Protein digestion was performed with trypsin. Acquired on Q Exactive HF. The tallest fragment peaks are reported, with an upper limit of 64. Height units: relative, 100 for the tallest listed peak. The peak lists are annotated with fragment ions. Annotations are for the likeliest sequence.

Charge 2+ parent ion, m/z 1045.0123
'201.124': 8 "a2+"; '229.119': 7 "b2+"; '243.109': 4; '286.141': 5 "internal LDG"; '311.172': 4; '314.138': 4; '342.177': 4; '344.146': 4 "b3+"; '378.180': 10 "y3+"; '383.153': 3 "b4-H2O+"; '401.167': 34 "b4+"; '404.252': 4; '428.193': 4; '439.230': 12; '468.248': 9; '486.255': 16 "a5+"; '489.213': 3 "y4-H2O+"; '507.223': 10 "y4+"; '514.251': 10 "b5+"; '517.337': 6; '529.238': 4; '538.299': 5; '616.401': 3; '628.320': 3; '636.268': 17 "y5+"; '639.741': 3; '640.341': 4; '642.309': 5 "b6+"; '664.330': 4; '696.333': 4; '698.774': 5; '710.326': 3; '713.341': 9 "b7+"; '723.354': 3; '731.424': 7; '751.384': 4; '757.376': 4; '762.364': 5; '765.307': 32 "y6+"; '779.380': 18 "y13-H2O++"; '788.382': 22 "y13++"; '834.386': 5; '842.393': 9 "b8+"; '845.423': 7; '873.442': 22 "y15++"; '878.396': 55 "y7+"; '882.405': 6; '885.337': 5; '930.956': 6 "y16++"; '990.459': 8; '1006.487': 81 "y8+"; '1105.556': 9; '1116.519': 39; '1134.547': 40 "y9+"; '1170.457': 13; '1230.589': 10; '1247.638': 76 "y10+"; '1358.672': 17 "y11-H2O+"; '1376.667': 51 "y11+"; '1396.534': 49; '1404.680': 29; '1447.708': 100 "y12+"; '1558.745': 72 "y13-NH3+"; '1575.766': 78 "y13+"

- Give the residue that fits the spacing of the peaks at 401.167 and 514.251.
  The peaks are 113.084 apart, matching leucine or isoleucine (L/I) with residue mass 113.084.

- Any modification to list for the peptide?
  Yes, it has carbamidomethylation on C16.

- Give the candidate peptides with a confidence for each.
  - DLDGIQAELQKLEEEC(+57.02)AK (confidence 0.99)

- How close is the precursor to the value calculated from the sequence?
  Theoretical m/z 1045.0095; mass error +2.7 ppm.

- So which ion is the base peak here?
  mz=1447.708; ion=y12+; description=the last 12 residues (AELQKLEEECAK), charge 1+

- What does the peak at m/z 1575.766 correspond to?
  m/z 1575.766: y13+, the last 13 residues (QAELQKLEEECAK), charge 1+.